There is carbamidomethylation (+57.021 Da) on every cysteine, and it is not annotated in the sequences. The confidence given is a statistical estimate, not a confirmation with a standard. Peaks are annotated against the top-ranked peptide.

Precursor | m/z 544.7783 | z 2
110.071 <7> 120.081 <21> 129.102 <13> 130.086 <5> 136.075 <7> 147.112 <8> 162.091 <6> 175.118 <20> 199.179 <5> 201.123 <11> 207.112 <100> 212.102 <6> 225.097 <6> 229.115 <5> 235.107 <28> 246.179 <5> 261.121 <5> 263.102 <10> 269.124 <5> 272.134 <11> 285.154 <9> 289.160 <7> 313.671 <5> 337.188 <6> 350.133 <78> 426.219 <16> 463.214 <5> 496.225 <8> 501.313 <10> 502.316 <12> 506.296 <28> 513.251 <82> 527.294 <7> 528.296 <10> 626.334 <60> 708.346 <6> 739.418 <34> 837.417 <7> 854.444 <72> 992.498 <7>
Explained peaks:
110.071 → imm(H)
120.081 → imm(F)
175.118 → y_1
201.123 → internal IS
207.112 → a_2
225.097 → internal SH
229.115 → internal DL
235.107 → b_2
263.102 → internal FD
272.134 → y_2-NH3
289.160 → y_2
313.671 → y_5++
350.133 → b_3
426.219 → y_3
463.214 → b_4
496.225 → y_4-NH3
513.251 → y_4
626.334 → y_5
739.418 → y_6
837.417 → y_7-NH3
854.444 → y_7
Assignment: SFDLISHNR
Reliability: 99%
Alternatives: none in contention
PTMs: none
Chemical formula: C47H73N15O15
Calculated mass: 1087.5411 Da
Mass error: +0.9 ppm
Explained intensity: 79%
From protein: Arf-GAP with SH3 domain, ANK repeat and PH domain-containing protein 1 (ASAP1, Q9ULH1)
Location: 384-392
Organism: Homo sapiens
Order taken from the database: S1-F2

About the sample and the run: Organism(s): Homo sapiens. Proteolysis was carried out with trypsin. Tandem mass spectra were obtained on Q Exactive. Where isotope peaks gave a fragment's charge, it was converted to its singly charged m/z.